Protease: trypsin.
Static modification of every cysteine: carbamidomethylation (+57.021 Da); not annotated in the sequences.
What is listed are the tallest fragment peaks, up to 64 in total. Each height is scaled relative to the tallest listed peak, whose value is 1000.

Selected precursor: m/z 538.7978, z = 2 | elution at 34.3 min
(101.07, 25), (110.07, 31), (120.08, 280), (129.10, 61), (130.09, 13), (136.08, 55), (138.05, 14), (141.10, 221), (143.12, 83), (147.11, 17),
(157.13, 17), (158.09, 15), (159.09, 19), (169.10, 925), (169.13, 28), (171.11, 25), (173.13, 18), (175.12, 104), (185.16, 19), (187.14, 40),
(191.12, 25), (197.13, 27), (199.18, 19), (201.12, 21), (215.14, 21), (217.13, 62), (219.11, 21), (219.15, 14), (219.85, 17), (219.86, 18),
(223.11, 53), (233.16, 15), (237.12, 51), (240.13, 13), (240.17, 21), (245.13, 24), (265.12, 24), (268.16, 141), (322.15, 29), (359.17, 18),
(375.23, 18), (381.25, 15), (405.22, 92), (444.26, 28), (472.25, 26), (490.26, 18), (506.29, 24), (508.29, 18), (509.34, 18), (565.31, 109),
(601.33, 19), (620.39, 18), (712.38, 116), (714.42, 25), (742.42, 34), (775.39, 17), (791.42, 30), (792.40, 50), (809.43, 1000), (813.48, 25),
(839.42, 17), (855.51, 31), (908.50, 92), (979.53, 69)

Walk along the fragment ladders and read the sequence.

The precursor's neutral mass is 1075.581 Da, given m/z 538.7978 and charge 2+.

y ladder, starting at 19.018 for water plus a proton, read from the C-terminus:
y1 175.12: +156.10 = R
y? 508.29: +333.17 = an unassigned stretch
y? 565.31: +57.02 = G
y? 712.38: +147.07 = F
y? 809.43: +97.05 = P
y? 908.50: +99.07 = V
y? 979.53: +71.03 = A
Whole peptide (MH+) minus the last y ion: 97.06 = P

b series, N-terminal end first, starting from the mass of a proton (1.007):
b2 169.10: +168.09 = possibly A + P (order not shown)
b3 268.16: +99.06 = V

Together the steps give PAVPFG(333.17 Da)R, with each open stretch written as its mass.

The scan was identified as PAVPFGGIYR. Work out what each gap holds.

333.17: GIY, 333.169 by calculation
Its calculated mass is 1075.581 Da, and the precursor gives 1075.581.

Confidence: 99%
Fragment assignments:
120.08 → immonium F
136.08 → immonium Y
141.10 → a2
143.12 → internal-AV-CO
158.09 → y1-NH3
169.10 → b2
169.13 → internal-VP-CO
171.11 → internal-AV
175.12 → y1
197.13 → internal-VP
217.13 → internal-PF-CO
240.17 → a3
245.13 → internal-PF
268.16 → b3
359.17 → internal-PFGG
405.22 → y7^2+
472.25 → internal-PFGGI
508.29 → y4
565.31 → y5
712.38 → y6
792.40 → y7-NH3
809.43 → y7
908.50 → y8
979.53 → y9